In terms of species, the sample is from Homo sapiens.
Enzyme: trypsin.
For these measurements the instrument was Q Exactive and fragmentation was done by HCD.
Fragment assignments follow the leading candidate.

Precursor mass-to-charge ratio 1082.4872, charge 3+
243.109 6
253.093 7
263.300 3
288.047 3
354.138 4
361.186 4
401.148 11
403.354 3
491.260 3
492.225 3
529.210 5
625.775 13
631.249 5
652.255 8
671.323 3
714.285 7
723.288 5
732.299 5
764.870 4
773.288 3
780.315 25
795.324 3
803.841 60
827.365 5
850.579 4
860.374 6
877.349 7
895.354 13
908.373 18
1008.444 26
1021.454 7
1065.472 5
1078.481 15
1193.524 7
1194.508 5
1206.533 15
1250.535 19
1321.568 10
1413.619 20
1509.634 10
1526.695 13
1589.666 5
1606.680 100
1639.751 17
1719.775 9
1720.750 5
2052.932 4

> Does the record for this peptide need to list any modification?
Yes, it carries deamidation on N1 and carbamidomethylation on C25.

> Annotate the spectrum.
361.186 (y3 +GER); 492.225 (y4 +M); 652.255 (y5 +C[Carbamidomethyl]); 723.288 (y6 +A); 780.315 (y7 +G); 908.373 (y8 +Q); 1021.454 (y9 +L); 1078.481 (y10 +G); 1206.533 (y11 +Q); 1321.568 (y12 +D); 1509.634 (y14 +GM); 1606.680 (y15 +P); 803.841 (y15++); 1719.775 (y16 +I); 860.374 (y16++); 2052.932 (y19 +GYI); 253.093 (b2 +N[Deamidated]H); 354.138 (b3 +T); 631.249 (b5 +YN); 732.299 (b6 +T); 895.354 (b7 +Y); 1008.444 (b8 +I); 1065.472 (b9 +G); 1193.524 (b10 +Q); 1250.535 (b11 +G); 625.775 (b11++); 1413.619 (b12 +Y); 1526.695 (b13 +I); 1639.751 (b14 +I); 1589.666 (y15-NH3); 795.324 (y15-NH3++); 714.285 (b6-H2O); 877.349 (b7-H2O); 243.109 (int(GQG)); 401.148 (int(PGMD)); 529.210 (int(PGMDQ))

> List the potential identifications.
N[Deamidated]HTYNTYIGQGYIIPGMDQGLQGAC[Carbamidomethyl]MGER - high

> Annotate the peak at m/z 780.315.
Identity of m/z 780.315: y7 - the last 7 residues (GACMGER), charge 1+.

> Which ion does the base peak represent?
m/z 1606.680 corresponds to y15, i.e. the last 15 residues (PGMDQGLQGACMGER), charge 1+.

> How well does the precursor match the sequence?
theoretical_mz=1082.4865; error=+0.7 ppm.